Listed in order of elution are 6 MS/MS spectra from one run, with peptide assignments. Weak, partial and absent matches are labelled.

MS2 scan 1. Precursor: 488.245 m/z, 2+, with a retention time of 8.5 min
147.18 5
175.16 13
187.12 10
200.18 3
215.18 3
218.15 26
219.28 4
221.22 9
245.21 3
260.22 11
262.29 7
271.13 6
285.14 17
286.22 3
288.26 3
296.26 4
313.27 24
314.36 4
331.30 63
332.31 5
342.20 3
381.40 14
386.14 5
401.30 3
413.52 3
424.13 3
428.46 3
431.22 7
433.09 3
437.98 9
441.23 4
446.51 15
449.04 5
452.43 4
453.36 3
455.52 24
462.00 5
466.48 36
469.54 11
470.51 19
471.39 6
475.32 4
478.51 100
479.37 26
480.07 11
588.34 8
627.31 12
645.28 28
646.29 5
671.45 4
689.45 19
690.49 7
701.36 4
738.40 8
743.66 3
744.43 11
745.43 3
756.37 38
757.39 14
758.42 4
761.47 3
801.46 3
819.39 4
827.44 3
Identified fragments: y1 (175.16) | y2 (331.30) | y3 (446.51) | y6 (761.47) | y6^2+ (381.40) | y7^2+ (437.98) | b2 (215.18) | b4 (401.30) | b6 (645.28) | b7 (801.46) | y2-H2O (313.27) | y6-NH3 (744.43) | b6-H2O (627.31) | a2 (187.12) | b6 isotope (646.29) | y6-NH3 isotope (745.43)
Sequences that fit:
  TLGEEDRR: 80%

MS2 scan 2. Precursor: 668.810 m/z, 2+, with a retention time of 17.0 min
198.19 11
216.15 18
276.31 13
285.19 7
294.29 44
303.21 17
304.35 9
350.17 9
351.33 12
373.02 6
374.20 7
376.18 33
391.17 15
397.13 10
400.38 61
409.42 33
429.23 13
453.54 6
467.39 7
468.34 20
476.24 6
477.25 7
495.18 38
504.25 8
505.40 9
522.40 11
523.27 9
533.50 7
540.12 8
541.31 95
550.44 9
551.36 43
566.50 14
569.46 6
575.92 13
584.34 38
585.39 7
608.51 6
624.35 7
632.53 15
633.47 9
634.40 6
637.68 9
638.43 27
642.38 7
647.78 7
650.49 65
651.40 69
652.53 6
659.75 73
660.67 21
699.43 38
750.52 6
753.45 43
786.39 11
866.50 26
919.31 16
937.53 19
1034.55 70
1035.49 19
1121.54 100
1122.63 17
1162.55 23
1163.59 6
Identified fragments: no ion series assigned
Sequences that fit: not identified

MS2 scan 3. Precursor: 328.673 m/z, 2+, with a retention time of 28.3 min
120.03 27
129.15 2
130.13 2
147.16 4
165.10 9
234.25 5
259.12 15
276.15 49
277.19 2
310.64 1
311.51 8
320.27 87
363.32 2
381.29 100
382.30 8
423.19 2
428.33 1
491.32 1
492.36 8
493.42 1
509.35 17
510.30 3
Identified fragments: no ion series assigned
Sequences that fit: no peptide assigned

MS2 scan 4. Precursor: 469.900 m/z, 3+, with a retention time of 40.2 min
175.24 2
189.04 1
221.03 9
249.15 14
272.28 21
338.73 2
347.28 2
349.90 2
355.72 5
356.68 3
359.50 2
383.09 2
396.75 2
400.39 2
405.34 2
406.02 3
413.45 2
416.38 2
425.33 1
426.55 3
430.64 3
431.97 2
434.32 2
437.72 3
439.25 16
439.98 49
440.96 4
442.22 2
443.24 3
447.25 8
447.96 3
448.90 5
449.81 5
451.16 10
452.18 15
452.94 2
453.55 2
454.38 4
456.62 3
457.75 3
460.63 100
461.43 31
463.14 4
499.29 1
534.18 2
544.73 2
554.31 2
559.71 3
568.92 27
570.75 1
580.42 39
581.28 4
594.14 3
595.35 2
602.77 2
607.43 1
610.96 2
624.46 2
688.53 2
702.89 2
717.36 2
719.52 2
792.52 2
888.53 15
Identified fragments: no ion series assigned
Sequences that fit: none found

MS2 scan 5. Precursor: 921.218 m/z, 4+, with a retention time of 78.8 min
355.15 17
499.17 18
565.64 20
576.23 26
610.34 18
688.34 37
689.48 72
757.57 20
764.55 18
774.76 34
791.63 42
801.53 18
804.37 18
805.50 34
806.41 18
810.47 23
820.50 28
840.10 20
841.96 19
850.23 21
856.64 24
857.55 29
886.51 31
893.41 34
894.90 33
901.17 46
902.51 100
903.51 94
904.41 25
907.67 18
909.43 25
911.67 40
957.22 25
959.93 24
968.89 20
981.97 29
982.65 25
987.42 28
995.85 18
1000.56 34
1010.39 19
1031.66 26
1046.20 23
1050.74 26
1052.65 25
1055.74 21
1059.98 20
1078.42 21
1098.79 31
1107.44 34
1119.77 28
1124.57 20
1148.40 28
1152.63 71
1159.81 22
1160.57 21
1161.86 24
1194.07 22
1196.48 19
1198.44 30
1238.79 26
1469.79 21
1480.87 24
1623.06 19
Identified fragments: no ion series assigned
Sequences that fit: no reliable match

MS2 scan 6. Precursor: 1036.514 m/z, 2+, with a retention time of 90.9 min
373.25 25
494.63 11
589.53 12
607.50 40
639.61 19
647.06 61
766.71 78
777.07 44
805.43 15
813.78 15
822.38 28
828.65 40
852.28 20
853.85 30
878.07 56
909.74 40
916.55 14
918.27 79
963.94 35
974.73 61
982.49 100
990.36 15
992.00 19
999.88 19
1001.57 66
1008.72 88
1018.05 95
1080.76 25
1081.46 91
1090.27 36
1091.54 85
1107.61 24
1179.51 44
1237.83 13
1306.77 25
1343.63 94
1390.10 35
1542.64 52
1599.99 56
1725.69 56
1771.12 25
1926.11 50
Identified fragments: no ion series assigned
Sequences that fit: no peptide assigned

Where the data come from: This sample is of Bacteroides thetaiotaomicron origin. Sample conditions: strain: 3731. Digested with trypsin. The spectra come from LTQ Orbitrap Classic, and fragmentation was by CID. Low-resolution MS/MS; allow 0.5 m/z on fragment masses.